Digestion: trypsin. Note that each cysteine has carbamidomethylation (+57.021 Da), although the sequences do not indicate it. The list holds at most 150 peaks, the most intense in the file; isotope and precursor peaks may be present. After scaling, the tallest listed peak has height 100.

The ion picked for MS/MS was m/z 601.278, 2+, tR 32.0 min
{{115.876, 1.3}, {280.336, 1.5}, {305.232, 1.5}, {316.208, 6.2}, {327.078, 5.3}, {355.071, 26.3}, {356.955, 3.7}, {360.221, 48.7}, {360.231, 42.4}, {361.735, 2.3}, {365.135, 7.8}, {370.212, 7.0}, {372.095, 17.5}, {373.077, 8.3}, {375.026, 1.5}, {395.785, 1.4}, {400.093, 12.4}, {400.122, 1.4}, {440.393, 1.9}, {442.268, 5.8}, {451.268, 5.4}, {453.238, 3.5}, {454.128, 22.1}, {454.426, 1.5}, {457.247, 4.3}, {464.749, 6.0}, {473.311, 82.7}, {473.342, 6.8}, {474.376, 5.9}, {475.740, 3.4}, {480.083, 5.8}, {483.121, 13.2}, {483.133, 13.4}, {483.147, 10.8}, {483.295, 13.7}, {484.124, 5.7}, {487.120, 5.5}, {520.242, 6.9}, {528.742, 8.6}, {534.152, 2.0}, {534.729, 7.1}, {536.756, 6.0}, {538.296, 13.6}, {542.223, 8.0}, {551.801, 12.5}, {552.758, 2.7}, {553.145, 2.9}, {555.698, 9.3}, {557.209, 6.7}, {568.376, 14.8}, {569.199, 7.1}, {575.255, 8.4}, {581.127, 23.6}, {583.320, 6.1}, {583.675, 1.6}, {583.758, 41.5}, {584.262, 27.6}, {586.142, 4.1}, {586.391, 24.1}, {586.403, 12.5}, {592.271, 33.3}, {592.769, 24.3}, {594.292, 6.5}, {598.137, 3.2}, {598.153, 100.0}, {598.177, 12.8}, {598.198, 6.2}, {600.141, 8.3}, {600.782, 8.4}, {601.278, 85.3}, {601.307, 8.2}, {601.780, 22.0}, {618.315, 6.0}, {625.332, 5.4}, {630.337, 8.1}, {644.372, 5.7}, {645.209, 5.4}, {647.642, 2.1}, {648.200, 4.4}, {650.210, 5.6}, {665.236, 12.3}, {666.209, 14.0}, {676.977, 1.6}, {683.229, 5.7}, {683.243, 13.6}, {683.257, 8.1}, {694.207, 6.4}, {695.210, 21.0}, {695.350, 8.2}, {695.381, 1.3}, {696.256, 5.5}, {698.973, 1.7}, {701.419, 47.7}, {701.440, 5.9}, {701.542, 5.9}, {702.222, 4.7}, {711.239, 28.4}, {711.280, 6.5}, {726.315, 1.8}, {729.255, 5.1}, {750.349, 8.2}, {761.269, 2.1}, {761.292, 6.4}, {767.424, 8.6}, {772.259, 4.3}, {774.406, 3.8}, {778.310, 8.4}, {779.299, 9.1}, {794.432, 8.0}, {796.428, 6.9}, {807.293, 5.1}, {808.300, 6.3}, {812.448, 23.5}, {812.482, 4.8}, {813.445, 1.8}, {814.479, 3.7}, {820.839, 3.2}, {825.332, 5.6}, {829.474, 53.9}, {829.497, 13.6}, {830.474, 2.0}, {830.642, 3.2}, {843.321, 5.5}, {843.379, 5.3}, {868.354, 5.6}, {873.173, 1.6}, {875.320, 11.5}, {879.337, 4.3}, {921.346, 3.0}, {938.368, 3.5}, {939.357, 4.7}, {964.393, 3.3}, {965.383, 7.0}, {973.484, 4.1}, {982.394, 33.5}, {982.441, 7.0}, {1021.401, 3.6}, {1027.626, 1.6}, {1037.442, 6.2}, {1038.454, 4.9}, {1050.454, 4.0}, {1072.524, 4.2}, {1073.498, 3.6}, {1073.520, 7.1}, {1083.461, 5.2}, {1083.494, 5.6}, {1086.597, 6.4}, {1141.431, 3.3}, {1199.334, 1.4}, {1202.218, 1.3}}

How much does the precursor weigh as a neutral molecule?
It comes to 1200.541 Da, via (m/z − 1.00728) × 2.

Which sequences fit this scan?
1. EY(ph)QDLLNVK | 99%

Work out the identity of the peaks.
360.22 (y3) | 473.31 (y4) | 586.39 (y5) | 701.42 (y6) | 829.47 (y7) | 1072.52 (y8) | 536.76 (y8(2+)) | 373.08 (b2) | 729.26 (b5) | 812.45 (y7-17) | 355.07 (b2-18) | 483.13 (b3-18) | 598.15 (b4-18) | 711.24 (b5-18) | 938.37 (b7-18) | 939.36 (b7-17) | 1037.44 (b8-18) | 592.27 (prec-18(2+)) | 601.28 (prec(2+)) | 487.12 (internal Y(ph)QD) | 592.77 (prec-18(2+)+i) | 601.78 (prec(2+)+i) | 813.45 (y7-17+i) | 830.47 (y7+i) | 1038.45 (b8-18+i)

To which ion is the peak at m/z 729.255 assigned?
You are looking at b5 at m/z 729.255, which corresponds to the first 5 residues (EYQDL), charge 1+.